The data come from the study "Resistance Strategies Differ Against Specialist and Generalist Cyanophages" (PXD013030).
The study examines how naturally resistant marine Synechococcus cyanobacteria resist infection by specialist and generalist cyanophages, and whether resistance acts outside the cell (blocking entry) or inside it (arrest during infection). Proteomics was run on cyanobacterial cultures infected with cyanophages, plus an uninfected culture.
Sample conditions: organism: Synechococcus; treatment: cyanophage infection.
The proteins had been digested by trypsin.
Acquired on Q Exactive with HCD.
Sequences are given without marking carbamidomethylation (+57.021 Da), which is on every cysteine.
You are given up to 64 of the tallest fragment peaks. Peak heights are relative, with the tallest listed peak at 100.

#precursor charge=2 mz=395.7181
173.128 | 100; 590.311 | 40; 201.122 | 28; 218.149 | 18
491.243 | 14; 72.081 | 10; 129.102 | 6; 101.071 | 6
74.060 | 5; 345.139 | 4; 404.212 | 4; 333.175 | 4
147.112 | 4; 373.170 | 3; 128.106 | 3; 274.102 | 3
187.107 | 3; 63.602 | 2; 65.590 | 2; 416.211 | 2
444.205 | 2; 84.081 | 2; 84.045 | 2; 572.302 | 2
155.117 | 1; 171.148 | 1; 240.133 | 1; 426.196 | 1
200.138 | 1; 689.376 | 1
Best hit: TVVSADAK (0.99)
Modifications: none; Calculated mass: 789.4232 Da; Mass error: -2.0 ppm; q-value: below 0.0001; Neutral mass: 789.422 Da
Peak assignments:
ion	m/z
y1	147.112
y2	218.149
y3	333.175
y4	404.212
y5	491.243
y6	590.311
y7	689.376
b2	201.122
y1-18	129.102
y2-18	200.138
y6-18	572.302
a1	74.060
a2	173.128
int(VS)	187.107
int(SAD)	274.102
int(SADA)	345.139
int(VSAD)	373.170
imm(V)	72.081
imm(K-17)	84.081